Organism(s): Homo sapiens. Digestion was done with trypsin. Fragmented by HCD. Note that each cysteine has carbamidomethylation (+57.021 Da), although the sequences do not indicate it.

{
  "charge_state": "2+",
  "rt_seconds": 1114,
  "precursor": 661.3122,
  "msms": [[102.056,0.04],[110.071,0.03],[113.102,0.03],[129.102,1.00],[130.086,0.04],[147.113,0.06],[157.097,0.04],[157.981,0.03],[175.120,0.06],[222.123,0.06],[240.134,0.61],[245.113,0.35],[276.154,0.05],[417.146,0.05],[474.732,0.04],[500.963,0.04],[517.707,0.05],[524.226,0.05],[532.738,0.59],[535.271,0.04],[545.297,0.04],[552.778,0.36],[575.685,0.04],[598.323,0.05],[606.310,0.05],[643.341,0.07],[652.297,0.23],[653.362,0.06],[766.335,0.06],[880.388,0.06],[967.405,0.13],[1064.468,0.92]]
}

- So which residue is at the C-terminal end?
  It is lysine (K).

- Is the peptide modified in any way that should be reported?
  No, none to report.

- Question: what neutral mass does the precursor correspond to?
  The neutral mass is 1320.610 Da, from (m/z − 1.00728) × 2.

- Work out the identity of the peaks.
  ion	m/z
y1+	147.11
y2+	276.15
y5+	535.27
y6+	606.31
y7+	766.34
y8+	880.39
y9+	967.41
y10+	1064.47
y10++	532.74
y1-H2O+	129.10
y1-NH3+	130.09
y10-NH3++	524.23
b2-H2O+	240.13
a1+	102.06
precursor-H2O++	652.30

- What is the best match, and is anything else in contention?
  {"EKPSNCAASTEK": "90%"}